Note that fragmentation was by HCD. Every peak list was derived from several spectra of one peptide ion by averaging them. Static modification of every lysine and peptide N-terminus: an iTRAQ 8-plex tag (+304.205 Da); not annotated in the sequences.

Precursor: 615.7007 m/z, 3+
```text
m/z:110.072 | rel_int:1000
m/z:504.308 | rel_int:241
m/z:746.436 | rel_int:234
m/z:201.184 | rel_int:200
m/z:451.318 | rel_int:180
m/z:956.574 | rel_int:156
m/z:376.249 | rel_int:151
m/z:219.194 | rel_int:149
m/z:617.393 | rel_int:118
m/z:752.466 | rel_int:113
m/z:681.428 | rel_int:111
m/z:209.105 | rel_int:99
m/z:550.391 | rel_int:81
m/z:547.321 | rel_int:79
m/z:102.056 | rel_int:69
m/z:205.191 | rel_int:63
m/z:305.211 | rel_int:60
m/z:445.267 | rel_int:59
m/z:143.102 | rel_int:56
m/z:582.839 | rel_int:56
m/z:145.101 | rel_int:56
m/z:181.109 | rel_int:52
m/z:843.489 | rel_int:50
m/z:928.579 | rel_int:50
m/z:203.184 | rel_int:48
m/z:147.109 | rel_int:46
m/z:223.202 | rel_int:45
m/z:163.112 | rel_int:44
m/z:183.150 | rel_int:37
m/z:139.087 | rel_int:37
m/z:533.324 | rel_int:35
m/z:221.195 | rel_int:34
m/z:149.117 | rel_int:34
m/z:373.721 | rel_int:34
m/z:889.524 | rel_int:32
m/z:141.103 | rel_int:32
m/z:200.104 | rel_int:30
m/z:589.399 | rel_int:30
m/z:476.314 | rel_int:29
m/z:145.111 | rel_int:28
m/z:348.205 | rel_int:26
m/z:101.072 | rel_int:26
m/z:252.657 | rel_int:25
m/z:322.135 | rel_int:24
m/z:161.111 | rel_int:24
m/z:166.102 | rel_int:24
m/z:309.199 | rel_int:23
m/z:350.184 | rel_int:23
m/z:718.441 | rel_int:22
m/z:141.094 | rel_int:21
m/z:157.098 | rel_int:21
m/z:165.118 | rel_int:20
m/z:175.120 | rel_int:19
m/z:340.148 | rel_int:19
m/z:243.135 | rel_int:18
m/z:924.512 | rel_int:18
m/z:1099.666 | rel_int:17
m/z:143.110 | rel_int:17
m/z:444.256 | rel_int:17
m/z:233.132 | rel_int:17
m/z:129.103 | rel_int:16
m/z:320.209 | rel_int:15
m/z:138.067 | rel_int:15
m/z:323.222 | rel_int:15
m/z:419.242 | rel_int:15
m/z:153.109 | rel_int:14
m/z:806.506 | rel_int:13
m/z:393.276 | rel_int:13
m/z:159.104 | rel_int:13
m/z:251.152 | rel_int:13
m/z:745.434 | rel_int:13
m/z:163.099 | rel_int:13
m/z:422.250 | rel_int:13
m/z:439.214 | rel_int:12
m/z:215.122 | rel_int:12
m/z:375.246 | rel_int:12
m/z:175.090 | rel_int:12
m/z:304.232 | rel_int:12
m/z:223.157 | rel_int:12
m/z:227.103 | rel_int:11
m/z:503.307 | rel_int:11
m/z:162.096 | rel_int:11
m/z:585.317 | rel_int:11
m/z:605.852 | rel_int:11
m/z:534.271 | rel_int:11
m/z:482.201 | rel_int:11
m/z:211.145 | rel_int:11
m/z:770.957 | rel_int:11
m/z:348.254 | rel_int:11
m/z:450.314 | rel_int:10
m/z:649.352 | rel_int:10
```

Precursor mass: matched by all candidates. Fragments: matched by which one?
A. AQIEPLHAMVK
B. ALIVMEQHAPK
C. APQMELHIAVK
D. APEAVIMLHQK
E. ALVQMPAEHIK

Option: A; peptide: AQIEPLHAMVK. Looking at matched b and y ions, we get 15 for A, 3 for B, 3 for C, 2 for D and 2 for E.

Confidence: almost certain, 99%
Peak assignments:
ion	m/z
immonium H	110.072
b2	504.308
b4	746.436
y1	451.318
b6	956.574
b1	376.249
b3	617.393
y4	752.466
y3	681.428
int. HA	209.105
y2	550.391
b7++	547.321
immonium E	102.056
cleaved tag	305.211
y5++	445.267
b8++	582.839
int. HA-CO	181.109
b5	843.489
a6	928.579
int. PL-CO	183.150
y5	889.524
a3	589.399
a2	476.314
int. PLH	348.205
immonium Q	101.072
a4	718.441
int. HAM	340.148
int. IE	243.135
y7	1099.666
int. PLHA	419.242
int. LH	251.152
int. HAMV	439.214
int. LH-CO	223.157
int. EP	227.103
y8-H2O++	605.852
int. PL	211.145
a1	348.254
int. PLHAMV	649.352